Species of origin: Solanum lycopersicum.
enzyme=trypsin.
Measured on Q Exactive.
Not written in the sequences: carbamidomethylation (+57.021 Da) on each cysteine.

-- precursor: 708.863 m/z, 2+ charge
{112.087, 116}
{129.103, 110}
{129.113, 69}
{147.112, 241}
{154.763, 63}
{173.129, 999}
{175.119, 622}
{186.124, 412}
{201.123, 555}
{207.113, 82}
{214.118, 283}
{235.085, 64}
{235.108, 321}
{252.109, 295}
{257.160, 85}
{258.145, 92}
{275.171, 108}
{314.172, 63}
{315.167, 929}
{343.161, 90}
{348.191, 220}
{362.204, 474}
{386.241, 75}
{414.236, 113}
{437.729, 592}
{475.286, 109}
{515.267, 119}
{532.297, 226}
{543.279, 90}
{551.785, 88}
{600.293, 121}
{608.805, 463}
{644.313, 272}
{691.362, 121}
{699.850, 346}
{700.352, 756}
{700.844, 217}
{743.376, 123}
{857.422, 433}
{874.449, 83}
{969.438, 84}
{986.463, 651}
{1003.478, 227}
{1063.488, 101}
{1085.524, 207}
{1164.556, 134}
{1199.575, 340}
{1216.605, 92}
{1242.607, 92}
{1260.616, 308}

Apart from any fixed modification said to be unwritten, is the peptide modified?
No reportable modification.

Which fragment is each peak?
175.119: y1 +R | 532.297: y4 +SNR | 874.449: y7 +NVE | 437.729: y7^2+ | 551.785: y9^2+ +VE | 1216.605: y10 +N | 608.805: y10^2+ | 201.123: b2 +SI | 315.167: b3 +N | 414.236: b4 +V | 543.279: b5 +E | 1242.607: b11 | 515.267: y4-NH3 | 644.313: y5-NH3 | 743.376: y6-NH3 | 857.422: y7-NH3 | 986.463: y8-NH3 | 1085.524: y9-NH3 | 1199.575: y10-NH3 | 600.293: y10-NH3^2+ | 173.129: a2 | 386.241: a4 | 700.352: precursor-NH3^2+ | 186.124: NV-CO internal | 214.118: NV internal | 343.161: NVE internal | 112.087: immonium R-NH3 | 129.113: immonium R

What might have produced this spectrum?
SINVENVESNRR
Reliability: 0.99

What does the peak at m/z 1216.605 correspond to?
The peak at m/z 1216.605 comes from y10, that is, the last 10 residues (NVENVESNRR), charge 1+.

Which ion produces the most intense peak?
For m/z 173.129, the assignment is a2: the first 2 residues (SI), charge 1+, minus CO.

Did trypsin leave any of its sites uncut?
1 missed: after R11.